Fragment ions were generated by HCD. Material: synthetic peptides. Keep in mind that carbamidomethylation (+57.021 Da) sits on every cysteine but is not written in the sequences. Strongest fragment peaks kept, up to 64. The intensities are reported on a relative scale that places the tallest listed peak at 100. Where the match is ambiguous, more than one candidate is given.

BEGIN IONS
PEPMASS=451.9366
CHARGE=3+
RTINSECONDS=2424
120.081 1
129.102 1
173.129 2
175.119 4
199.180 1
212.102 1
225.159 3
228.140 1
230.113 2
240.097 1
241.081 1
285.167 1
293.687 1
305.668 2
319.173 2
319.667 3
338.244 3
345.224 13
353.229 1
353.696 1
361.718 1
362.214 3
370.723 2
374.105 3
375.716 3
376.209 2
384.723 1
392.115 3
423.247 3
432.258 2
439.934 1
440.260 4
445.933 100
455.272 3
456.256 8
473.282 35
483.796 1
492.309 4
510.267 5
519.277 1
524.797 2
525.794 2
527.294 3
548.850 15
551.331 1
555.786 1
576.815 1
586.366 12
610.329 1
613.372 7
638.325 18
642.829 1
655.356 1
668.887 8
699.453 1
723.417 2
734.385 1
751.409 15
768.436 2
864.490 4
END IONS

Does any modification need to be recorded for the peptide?
The answer is no.

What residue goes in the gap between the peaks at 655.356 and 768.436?
The difference is 113.080, which corresponds to leucine or isoleucine (L/I), residue mass 113.084.

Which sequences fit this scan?
QELRQLLQGLR
Confidence: firm

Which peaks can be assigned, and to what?
445.93 (precursor-H2O^3), 473.28 (y4), 638.33 (b5-NH3), 751.41 (b6-NH3), 548.85 (y9^2), 345.22 (y3), 586.37 (y5), 456.26 (y4-NH3), 613.37 (y10^2), 510.27 (b4-NH3), 175.12 (y1), 492.31 (y8^2), 864.49 (b7-NH3), 527.29 (b4), 375.72 (b6-H2O^2), 319.67 (b5-NH3^2), 455.27 (y4-H2O), 376.21 (b6-NH3^2), 768.44 (b6), 432.26 (b7-H2O^2), 524.80 (b9-H2O^2), 230.11 (a2), 319.17 (b5-H2O^2), 655.36 (b5), 384.72 (b6^2), 699.45 (y6), 285.17 (int(RQ)), 483.80 (y8-NH3^2), 293.69 (y5^2), 241.08 (b2-NH3), 240.10 (b2-H2O)